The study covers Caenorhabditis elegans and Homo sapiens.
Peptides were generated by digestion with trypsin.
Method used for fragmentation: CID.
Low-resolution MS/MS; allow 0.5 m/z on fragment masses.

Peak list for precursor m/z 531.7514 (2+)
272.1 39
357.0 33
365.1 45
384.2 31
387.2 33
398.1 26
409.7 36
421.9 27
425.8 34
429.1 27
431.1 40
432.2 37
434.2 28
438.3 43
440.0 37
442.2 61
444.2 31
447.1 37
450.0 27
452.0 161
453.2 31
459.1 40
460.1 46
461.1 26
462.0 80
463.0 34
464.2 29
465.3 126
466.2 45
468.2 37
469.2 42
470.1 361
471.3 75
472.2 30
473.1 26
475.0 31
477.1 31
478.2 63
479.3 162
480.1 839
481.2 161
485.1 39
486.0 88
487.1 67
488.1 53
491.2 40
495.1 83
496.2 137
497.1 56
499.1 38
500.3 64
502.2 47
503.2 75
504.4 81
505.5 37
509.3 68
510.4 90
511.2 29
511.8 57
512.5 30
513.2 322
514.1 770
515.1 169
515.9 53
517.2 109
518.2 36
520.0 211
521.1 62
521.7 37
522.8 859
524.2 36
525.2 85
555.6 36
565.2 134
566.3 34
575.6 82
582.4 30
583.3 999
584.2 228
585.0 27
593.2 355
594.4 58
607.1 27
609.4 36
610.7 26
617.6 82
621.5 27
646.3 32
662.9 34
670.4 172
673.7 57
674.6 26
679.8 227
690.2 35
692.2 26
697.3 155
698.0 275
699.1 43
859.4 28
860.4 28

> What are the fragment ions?
a3 (272.1), y4 (365.1), b5 (470.1), b5 isotope (471.3), y5 (480.1), y5 isotope (481.2), precursor-H2O 2+ (522.8), b6-H2O (565.2), b6-H2O isotope (566.3), b6 (583.3), b6 isotope (584.2), y6 (593.2), y7 (692.2), y9 (860.4)

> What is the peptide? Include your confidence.
TTPAVLDSDGS
Certainty: 0.99